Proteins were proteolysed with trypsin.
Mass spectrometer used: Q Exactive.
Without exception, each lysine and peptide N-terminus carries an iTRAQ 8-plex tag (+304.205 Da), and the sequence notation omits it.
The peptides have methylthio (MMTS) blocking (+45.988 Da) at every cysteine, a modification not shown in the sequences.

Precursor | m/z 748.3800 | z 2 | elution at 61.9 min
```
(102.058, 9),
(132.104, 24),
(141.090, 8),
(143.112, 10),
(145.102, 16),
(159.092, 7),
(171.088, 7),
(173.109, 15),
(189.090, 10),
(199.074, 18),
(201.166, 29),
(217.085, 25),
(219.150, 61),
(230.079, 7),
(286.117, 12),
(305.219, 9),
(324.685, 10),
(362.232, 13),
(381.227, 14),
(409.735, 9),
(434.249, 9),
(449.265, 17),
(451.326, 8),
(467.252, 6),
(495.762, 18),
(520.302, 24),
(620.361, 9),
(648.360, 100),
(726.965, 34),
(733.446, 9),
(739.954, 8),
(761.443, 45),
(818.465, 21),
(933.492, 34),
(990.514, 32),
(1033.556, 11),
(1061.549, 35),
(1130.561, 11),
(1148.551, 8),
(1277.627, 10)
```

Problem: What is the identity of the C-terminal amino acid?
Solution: Residue: leucine or isoleucine (L/I).

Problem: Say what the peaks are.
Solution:
362.232	b(1)
449.265	b(2)
520.302	b(3)
620.361	a(4)
648.360	b(4)
733.446	a(5)
761.443	b(5)
818.465	b(6)
933.492	b(7)
990.514	b(8)
1033.556	a(9)
1061.549	b(9)
1130.561	b(10)-H2O
1277.627	b(11)

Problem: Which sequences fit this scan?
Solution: GSAQLGDGASESL, probability 0.99

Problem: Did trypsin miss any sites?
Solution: Count: 0.

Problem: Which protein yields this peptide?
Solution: Fructose-bisphosphate aldolase (Lalb_Chr17g0344841, A0A6A4PAK5, Lupinus albus), residues 339 to 351 (shared; other genes: 1).

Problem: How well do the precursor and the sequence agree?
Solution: Referenced to the computed m/z of 748.3807, the error is -1.0 ppm.